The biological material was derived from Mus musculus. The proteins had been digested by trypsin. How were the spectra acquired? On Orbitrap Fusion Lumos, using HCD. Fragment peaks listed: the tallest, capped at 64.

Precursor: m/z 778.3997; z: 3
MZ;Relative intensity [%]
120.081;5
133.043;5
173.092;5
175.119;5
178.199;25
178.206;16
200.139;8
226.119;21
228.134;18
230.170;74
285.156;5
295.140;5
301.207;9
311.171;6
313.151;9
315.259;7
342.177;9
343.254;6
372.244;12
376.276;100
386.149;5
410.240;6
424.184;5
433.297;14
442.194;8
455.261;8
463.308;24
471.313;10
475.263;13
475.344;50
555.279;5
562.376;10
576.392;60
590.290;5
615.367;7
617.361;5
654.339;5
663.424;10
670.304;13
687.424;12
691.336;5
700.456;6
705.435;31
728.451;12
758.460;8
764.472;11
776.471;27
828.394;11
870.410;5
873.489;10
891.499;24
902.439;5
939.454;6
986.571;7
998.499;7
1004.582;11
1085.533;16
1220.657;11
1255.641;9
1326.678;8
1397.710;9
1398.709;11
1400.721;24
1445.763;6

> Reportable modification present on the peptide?
Yes. Modification list: carbamidomethylation on C9 and a TMT 6/10/11-plex tag on K20.

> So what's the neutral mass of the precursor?
Multiplying (m/z − 1.00728) by 3 gives a neutral mass of 2332.177 Da.

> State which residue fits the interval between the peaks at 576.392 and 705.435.
gap=129.043; residue=glutamate (E); residue mass=129.043

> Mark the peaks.
376.276 y1, 230.170 cleaved tag, 576.392 y3, 475.344 y2, 705.435 y4, 776.471 y5, 891.499 y6, 226.119 PQ internal, 228.134 b3, 670.304 PQSELD internal, 687.424 y4-H2O, 1004.582 y7, 1220.657 y9, 873.489 y6-H2O, 313.151 PQS internal, 342.177 b4, 455.261 b5, 758.460 y5-H2O, 200.139 a3, 442.194 PQSE internal, 986.571 y7-H2O, 1445.763 y11, 870.410 b9-H2O, 295.140 PQS-H2O internal, 285.156 GIN internal, 386.149 C[Carbamidomethyl]PQ internal, 133.043 imm C(cam), 173.092 TA internal, 555.279 PQSEL internal

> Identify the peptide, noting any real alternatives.
GGINLTATC[Carbamidomethyl]PQSELDAETVK[TMT6plex] [confident, 99%]

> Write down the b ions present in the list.
b3, b4 and b5.

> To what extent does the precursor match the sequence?
Theoretical m/z 778.4001; mass error -0.5 ppm.